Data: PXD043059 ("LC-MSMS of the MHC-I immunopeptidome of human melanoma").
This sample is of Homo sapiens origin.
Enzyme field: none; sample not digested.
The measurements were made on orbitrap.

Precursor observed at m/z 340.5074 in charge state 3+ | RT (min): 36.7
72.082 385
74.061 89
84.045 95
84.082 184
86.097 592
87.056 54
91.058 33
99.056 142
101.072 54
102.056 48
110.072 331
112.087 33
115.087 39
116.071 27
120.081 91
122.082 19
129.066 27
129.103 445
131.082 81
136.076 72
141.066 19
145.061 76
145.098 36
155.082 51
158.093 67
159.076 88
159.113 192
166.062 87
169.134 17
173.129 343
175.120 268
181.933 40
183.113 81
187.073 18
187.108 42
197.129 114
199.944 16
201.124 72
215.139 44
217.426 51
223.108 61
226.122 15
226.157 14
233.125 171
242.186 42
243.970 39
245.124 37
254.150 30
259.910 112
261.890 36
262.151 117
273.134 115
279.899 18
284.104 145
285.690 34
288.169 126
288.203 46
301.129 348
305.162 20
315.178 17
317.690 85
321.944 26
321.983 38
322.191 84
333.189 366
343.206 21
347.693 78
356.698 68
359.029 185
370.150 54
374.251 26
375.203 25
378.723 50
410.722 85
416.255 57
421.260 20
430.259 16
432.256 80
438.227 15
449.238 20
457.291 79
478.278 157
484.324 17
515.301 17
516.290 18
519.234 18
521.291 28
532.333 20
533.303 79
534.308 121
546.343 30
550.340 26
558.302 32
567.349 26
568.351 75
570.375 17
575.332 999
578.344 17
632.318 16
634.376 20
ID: GSYHPGVFR
Match confidence: near certain
Not ruled out: nothing close
Molecular formula: C47H66N14O12; Theoretical neutral mass: 1018.4985 Da; Error: +1.9 ppm; Explained intensity: 31%; Backbone bonds with an ion: 7 of 8; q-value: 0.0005; Precursor neutral mass: 1018.500 Da
Fragment matches: 575.332 y5 | 72.082 V immonium | 110.072 H immonium | 175.120 y1 | 478.278 y4 | 288.169 y5++ | 120.081 F immonium | 322.191 y2 | 145.061 b2 | 136.076 Y immonium | 356.698 y6++ | 158.093 y1-NH3 | 112.087 R-NH3 immonium | 558.302 y5-NH3 | 254.150 int. PGV | 421.260 y3 | 305.162 y2-NH3 | 438.227 y7++